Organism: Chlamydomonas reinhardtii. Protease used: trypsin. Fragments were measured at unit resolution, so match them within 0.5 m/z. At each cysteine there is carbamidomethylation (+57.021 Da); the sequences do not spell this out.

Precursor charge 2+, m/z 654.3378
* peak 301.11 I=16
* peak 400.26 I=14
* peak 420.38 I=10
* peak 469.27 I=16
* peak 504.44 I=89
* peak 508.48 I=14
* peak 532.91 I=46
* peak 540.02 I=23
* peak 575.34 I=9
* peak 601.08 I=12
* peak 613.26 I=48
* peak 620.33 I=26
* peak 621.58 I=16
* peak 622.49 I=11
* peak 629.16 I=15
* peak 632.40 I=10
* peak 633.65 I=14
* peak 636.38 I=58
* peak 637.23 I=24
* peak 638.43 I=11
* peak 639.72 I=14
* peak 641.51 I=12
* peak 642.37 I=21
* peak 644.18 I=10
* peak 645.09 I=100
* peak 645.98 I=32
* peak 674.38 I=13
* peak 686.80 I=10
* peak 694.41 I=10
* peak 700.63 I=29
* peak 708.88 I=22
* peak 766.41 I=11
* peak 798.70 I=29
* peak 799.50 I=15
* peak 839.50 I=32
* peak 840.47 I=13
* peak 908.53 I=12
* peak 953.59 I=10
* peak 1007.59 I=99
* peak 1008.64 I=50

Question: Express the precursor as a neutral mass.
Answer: M = (m/z − 1.00728) × 2 = 1306.661 Da.

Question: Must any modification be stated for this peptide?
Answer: No modification to report.

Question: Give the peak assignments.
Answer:
400.26 y4
839.50 y9
420.38 y9^2
1007.59 y11
504.44 y11^2
540.02 y12^2
575.34 y13^2
301.11 b4
469.27 b6
766.41 b9
908.53 b11
645.09 prec-18^2
840.47 y9 13C
1008.64 y11 13C

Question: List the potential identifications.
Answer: GTAAPAPAEAAPGAR
How sure: firm, 99%

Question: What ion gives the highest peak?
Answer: m/z 645.09: prec-18^2, the whole peptide after loss of water.

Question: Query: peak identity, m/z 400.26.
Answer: You are looking at y4 at m/z 400.26, which corresponds to the last 4 residues (PGAR), charge 1+.

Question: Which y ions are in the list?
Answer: y4, y9, y11, y12 and y13.